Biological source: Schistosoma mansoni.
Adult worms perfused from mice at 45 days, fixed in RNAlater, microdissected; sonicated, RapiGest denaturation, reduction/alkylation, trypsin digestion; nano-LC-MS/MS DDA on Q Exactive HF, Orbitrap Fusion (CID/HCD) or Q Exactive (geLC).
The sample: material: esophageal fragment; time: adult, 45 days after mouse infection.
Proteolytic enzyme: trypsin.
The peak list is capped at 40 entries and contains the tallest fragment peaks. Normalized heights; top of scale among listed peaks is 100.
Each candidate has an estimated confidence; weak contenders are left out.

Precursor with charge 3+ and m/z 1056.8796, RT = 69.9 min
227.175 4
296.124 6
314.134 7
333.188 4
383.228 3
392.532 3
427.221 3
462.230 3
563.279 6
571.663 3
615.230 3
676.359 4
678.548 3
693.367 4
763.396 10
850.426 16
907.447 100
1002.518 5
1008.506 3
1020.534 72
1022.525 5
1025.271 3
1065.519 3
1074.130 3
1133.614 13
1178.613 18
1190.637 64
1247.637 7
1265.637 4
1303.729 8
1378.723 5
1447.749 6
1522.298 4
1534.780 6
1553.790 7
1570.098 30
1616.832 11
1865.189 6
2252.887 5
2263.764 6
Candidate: LITNNHLSDGLSLSSPSELGILGSSLTEASR
Match confidence: fairly confident, 90%
Modified residues: none
Precursor mass error: -4.4 ppm
Bonds covered: 19 of 30
Protein: Putative cop9 signalosome complex subunit (A0A3Q0KN54)
Measured neutral mass: 3167.617 Da
Order not shown by the fragments: T3-H6, L7-D9, P16-E18, A29-R31
Peak assignments: y9 at 907.447, y10 at 1020.534, y12 at 1190.637, b11 at 1178.613, y8 at 850.426, y11 at 1133.614, y16 at 1616.832, y7 at 763.396, y13 at 1303.729, int PSE at 314.134, b12-H2O at 1247.637, b15-H2O at 1534.780, y5 at 563.279, int PSE-H2O at 296.124, b14-H2O at 1447.749, y10-H2O at 1002.518, b13 at 1378.723, b2 at 227.175, b12 at 1265.637, b6 at 693.367, y3 at 333.188, y6 at 676.359, b9 at 1008.506, int PSEL at 427.221, b10 at 1065.519, y4 at 462.230